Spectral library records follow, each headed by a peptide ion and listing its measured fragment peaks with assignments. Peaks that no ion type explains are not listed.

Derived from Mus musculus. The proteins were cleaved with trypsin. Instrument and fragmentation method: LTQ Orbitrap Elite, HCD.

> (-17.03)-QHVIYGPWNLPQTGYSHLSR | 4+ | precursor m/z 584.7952
110.071 -> 96 immonium H
136.076 -> 337 immonium Y
159.092 -> 414 immonium W
198.123 -> 187 int PQ-CO
221.103 -> 162 a2
226.119 -> 372 int PQ
249.099 -> 754 b2
256.145 -> 146 int PW-CO
262.152 -> 154 y2
284.139 -> 133 int PW
348.167 -> 745 b3
433.256 -> 258 a4
461.249 -> 345 b4
573.288 -> 339 y10++
599.328 -> 200 y5
624.316 -> 243 b5
681.338 -> 415 b6
819.412 -> 394 y7
920.460 -> 999 y8
1078.514 -> 260 b9
Estimated probability: 99%

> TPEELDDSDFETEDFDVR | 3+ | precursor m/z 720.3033
120.081 -> 857 immonium F
158.092 -> 44 y1-NH3
175.119 -> 206 y1
199.107 -> 71 b2
227.102 -> 51 int PE
231.096 -> 68 int ET
249.125 -> 67 int FE-CO
274.188 -> 999 y2
277.117 -> 59 int FE
328.148 -> 81 b3
356.146 -> 101 int PEE
389.215 -> 82 y3
457.193 -> 165 b4
469.231 -> 96 int PEEL
536.284 -> 231 y4
570.278 -> 132 b5
651.308 -> 379 y5
685.311 -> 83 b6
762.344 -> 117 y6-H2O
780.354 -> 199 y6
800.335 -> 115 b7
881.401 -> 465 y7
887.366 -> 84 b8
992.432 -> 128 y8-H2O
1002.393 -> 418 b9
1010.441 -> 141 y8
1149.452 -> 90 b10
Estimated probability: 99%

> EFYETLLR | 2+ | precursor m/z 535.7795
120.081 -> 210 immonium F
136.075 -> 999 immonium Y
175.119 -> 277 y1
197.127 -> 49 int TL-H2O
215.139 -> 52 int TL
249.123 -> 411 a2
259.107 -> 48 b2-H2O
265.118 -> 99 int YE-CO
271.176 -> 84 y2-NH3
277.117 -> 52 b2
288.203 -> 146 y2
293.113 -> 107 int YE
401.288 -> 112 y3
502.336 -> 505 y4
613.367 -> 177 y5-H2O
631.378 -> 397 y5
777.408 -> 50 y6-NH3
794.441 -> 419 y6
Estimated probability: 99%

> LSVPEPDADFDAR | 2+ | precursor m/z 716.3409
120.081 -> 20 immonium F
158.092 -> 19 y1-NH3
169.133 -> 25 int VP-CO
173.128 -> 53 a2
175.118 -> 78 y1
183.113 -> 66 b2-H2O
185.092 -> 27 int PD-CO
187.107 -> 18 int SV
197.127 -> 38 int VP
199.107 -> 321 int PE-CO
201.123 -> 128 b2
209.091 -> 20 int PE-H2O
213.086 -> 46 int PD
227.102 -> 331 int PE
246.156 -> 469 y2
282.181 -> 79 b3-H2O
284.123 -> 25 int PDA
326.173 -> 15 int VPE
361.183 -> 27 y3
399.150 -> 50 int PDAD
453.702 -> 234 y8++
508.252 -> 160 y4
518.225 -> 16 y9++
566.755 -> 26 y10++
623.279 -> 77 y5
661.245 -> 54 int PDADFD
694.315 -> 258 y6
809.343 -> 139 y7
889.368 -> 26 y8-NH3
906.394 -> 999 y8
1017.423 -> 32 y9-H2O
1035.440 -> 83 y9
1132.489 -> 594 y10
Estimated probability: 99%